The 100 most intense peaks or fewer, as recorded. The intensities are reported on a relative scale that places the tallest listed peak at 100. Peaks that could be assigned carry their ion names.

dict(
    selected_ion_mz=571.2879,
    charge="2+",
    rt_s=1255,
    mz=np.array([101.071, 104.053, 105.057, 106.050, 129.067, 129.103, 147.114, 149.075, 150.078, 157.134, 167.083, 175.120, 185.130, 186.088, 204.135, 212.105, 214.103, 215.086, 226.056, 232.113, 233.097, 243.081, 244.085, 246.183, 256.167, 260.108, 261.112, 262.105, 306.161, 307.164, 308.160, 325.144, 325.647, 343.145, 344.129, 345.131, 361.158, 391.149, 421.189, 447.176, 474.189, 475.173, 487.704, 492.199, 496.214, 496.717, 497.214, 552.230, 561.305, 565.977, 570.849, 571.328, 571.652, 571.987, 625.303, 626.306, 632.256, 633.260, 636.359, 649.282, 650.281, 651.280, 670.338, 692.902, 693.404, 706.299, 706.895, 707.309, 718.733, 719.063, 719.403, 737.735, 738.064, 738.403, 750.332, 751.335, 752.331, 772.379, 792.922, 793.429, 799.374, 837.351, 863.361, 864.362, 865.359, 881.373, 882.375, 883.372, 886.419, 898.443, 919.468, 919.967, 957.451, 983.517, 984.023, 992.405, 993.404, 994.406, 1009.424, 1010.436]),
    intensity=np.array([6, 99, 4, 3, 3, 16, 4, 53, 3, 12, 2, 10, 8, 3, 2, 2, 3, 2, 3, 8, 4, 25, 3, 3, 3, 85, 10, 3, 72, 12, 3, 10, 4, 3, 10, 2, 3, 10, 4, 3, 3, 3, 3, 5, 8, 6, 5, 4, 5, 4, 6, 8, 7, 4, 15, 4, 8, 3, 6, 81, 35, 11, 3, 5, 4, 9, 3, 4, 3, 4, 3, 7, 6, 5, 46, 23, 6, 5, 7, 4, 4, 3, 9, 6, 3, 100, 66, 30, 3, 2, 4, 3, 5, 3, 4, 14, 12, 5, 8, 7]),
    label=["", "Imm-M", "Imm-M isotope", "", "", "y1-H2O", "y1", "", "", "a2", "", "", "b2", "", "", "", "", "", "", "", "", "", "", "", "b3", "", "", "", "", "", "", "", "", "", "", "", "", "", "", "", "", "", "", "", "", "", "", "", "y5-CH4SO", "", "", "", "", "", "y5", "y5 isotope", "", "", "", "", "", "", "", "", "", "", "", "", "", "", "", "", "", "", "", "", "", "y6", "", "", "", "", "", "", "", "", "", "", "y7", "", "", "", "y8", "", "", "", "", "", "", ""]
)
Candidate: ALANFPAYM(+15.99)K - 0.90
PTMs: oxidation on M9 | Molecular formula: C53H80N12O14S | Mass error: -2.2 ppm | Bonds covered: 5 of 9 | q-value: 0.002 | Organism: Acididesulfobacillus acetoxydans | Order not fixed by the main ion series: A1-L2, P6-M9
Looks chimeric with: MQMTPMDMR, 2+, precursor 570.74. Ions: y1 175.120, b2 260.108, y2 306.161, b3 391.149, y3 421.189, b4 492.199, y4 552.230, y5 649.282, y6 750.332, y7 881.373

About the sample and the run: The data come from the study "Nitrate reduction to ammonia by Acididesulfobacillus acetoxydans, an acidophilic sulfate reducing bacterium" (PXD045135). Sample: Acididesulfobacillus acetoxydans. Experimental condition: strain: DSM 29876; material: cells; medium: anoxic basal medium with glycerol and yeast extract; time: mid-exponential phase; treatment: sulfate as electron acceptor (20 mM sulfate). Enzyme: trypsin. MS2 spectra: HCD, acquired on Orbitrap Exploris 480.